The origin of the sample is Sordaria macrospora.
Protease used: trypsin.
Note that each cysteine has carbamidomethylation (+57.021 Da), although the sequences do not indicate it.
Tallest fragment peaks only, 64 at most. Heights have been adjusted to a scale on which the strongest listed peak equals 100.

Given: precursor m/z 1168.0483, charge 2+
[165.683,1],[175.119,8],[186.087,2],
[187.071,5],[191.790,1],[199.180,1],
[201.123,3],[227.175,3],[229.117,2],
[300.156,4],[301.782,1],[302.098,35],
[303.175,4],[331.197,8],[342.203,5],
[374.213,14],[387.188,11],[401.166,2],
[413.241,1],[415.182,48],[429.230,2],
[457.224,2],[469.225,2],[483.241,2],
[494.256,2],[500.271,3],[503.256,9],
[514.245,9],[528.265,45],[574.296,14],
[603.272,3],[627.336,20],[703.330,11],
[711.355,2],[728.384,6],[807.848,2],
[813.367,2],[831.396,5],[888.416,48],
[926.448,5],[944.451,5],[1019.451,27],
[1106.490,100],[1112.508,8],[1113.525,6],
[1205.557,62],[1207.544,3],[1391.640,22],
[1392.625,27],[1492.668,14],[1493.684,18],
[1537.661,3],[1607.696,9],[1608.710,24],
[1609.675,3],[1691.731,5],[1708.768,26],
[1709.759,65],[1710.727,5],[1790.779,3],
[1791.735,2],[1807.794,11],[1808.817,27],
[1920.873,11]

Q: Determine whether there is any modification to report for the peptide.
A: Nope.

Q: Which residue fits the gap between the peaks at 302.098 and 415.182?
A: A residue mass of 113.084, that of leucine or isoleucine (L/I), matches the observed gap of 113.084.

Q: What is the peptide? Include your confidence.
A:
1. DADILVTDTWVSMGQEAEAQR	99%

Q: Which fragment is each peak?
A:
175.12 → y1
186.09 → GQ internal
187.07 → b2
199.18 → IL-28 internal
201.12 → VT internal
227.18 → IL internal
229.12 → DI internal
300.16 → ADI internal
302.10 → b3
303.18 → y2
342.20 → DIL internal
374.21 → y3
387.19 → a4
401.17 → EAEA internal
413.24 → ADIL internal
415.18 → b4
500.27 → a5
503.26 → y4
528.27 → b5
574.30 → y5
603.27 → y11^2
627.34 → b6
703.33 → y6
728.38 → b7
831.40 → y7
888.42 → y8
926.45 → b9-18
944.45 → b9
1019.45 → y9
1106.49 → y10
1112.51 → b10-18
1205.56 → y11
1391.64 → y12
1492.67 → y13
1493.68 → y13 13C
1607.70 → y14
1691.73 → y15-17
1708.77 → y15
1790.78 → y16-17
1807.79 → y16